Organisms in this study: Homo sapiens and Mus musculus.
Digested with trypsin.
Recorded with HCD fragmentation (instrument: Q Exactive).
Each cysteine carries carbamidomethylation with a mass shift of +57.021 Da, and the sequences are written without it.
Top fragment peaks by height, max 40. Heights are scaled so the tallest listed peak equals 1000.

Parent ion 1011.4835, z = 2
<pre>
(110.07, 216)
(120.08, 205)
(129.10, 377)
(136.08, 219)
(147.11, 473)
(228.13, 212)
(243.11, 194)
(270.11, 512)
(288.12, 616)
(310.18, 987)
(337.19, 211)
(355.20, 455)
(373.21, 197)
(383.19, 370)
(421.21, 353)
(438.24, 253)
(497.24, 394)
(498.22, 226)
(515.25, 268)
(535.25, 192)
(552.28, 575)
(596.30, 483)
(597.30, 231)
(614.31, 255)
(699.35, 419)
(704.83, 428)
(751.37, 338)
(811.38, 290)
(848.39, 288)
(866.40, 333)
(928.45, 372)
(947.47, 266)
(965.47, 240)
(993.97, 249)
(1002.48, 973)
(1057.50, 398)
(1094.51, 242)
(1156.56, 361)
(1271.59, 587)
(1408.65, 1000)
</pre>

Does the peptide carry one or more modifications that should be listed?
Negative.

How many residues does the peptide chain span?
Peptide length = 17 residues.

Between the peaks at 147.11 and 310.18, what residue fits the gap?
Difference 163.07, in line with tyrosine (Y) (residue mass 163.06).

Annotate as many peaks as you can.
110.07 imm. H
120.08 imm. F
129.10 y1-H2O
136.08 imm. Y
147.11 y1
228.13 internal-IN
243.11 internal-NQ
270.11 b3-H2O
288.12 b3
310.18 y2
383.19 b4-H2O
421.21 y3-NH3
438.24 y3
497.24 b5-H2O
498.22 b5-NH3
515.25 b5
535.25 y4-NH3
552.28 y4
596.30 b6-H2O
614.31 b6
699.35 y5
704.83 y11(2+)
751.37 b7
811.38 y13(2+)
848.39 b8-H2O
866.40 b8
928.45 y7
947.47 b9-H2O
965.47 b9
1002.48 precursor-H2O(2+)
1057.50 y8
1094.51 b10
1156.56 y9
1271.59 y10
1408.65 y11

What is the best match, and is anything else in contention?
EGTINVHDVETQFNQYK
Estimated probability: 0.99
Other possibilities: none in contention

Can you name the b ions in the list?
b3, b5, b6, b7, b8, b9 and b10.

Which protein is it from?
Mucin-1 (MUC1, P15941, Homo sapiens), residues 1109 to 1125.

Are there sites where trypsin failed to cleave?
None present.

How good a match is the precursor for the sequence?
Expected m/z 1011.4818; deviation +1.7 ppm.